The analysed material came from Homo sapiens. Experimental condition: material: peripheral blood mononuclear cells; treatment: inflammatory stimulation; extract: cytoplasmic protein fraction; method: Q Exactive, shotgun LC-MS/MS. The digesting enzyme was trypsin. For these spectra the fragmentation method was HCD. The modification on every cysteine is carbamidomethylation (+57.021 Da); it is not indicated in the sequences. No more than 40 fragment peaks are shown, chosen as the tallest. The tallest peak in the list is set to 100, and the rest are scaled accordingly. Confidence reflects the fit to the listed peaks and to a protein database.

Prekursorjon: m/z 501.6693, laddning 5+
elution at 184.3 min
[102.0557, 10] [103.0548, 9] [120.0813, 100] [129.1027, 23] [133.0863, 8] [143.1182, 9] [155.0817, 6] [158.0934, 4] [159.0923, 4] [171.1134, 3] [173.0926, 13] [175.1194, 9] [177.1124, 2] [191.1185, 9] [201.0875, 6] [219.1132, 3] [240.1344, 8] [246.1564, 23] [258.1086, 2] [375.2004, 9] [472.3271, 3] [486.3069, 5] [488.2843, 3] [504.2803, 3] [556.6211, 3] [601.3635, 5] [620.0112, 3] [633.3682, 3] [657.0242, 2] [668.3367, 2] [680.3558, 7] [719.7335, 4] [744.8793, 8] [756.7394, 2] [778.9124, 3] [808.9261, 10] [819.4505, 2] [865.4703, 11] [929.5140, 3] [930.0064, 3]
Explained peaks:
mz,ion
175.1194,y1
246.1564,y2
375.2004,y3
488.2843,y4
601.3635,y5
680.3558,y11^2
744.8793,y12^2
808.9261,y13^2
865.4703,y14^2
929.5140,y15^2
620.0112,y15^3
719.7335,y18^3
219.1132,b2
158.0934,y1-17
191.1185,a2
143.1182,internal GL-28
171.1134,internal GL
173.0926,internal AE-28
201.0875,internal AE
258.1086,internal AEG
102.0557,E immonium
120.0813,F immonium
Rank 1: FAEGLEKLKECVLRDDLLEAR [very strong, 99%]
PTMs: only the fixed ones
Chemical formula: C109H182N30O35S
Calculated monoisotopic mass: 2503.3105 Da
Bond coverage: 12 of 20
Source protein: Rho GTPase-activating protein 45 (ARHGAP45, Q92619)
Organism: Homo sapiens
Precursor neutral mass: 2503.310 Da